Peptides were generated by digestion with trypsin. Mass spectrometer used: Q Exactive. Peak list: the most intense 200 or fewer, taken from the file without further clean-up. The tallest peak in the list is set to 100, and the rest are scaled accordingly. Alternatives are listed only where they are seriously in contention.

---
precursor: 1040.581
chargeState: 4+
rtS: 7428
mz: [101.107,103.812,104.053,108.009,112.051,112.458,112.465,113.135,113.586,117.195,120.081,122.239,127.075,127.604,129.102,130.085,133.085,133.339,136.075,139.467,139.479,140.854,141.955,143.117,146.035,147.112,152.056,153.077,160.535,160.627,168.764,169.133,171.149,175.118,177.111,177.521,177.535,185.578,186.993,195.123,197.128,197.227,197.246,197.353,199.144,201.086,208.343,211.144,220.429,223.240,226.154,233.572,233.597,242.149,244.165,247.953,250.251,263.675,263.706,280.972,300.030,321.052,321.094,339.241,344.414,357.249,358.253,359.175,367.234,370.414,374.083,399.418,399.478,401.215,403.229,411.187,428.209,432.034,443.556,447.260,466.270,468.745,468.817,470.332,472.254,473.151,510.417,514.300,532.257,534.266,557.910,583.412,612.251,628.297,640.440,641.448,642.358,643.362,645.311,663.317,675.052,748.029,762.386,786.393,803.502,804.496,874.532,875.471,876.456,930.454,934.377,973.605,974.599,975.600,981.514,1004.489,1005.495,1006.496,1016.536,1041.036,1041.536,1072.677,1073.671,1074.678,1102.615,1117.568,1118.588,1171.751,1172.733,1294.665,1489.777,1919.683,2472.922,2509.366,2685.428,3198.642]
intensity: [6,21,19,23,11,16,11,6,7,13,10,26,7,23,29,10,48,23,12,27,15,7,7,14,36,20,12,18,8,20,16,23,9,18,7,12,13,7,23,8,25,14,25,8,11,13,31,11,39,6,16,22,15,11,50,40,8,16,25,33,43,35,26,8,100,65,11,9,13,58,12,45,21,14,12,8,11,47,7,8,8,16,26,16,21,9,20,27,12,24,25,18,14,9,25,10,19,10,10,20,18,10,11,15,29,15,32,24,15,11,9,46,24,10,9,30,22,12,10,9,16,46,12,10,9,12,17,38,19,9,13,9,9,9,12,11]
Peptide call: GLPVFQPVSLRPQENQQLVAELQADVMVVVAYGLILPK
Confidence: 90%
Elemental formula: C191H312N48O53S
Monoisotopic mass: 4158.2915 Da
Backbone bonds with an ion: 15 of 37
From protein: Methionyl-tRNA formyltransferase (fmt, P23882)
Residues the ladder does not order: G1-V4, P7-L18, V19-M27
Annotation: imm(K) (101.107), imm(M) (104.053), imm(F) (120.081), y1-H2O (129.102), y1-NH3 (130.085), imm(Y) (136.075), a2 (143.117), y1 (147.112), y2-H2O (226.154), y2 (244.165), y3-H2O (339.241), y3 (357.249), y3 13C (358.253), b4 (367.234), YGLI internal (447.260), y4 (470.332), PVFQ internal (472.254), b5 (514.300), y5 (583.412), y6 (640.440), y6 13C (641.448), b6 (642.358), b6 13C (643.362), y7 (803.502), y8 (874.532), y9 (973.605), b18^2 (1016.536), y10 (1072.677), y10 13C (1073.671), y10 13C2 (1074.678), y11 (1171.751)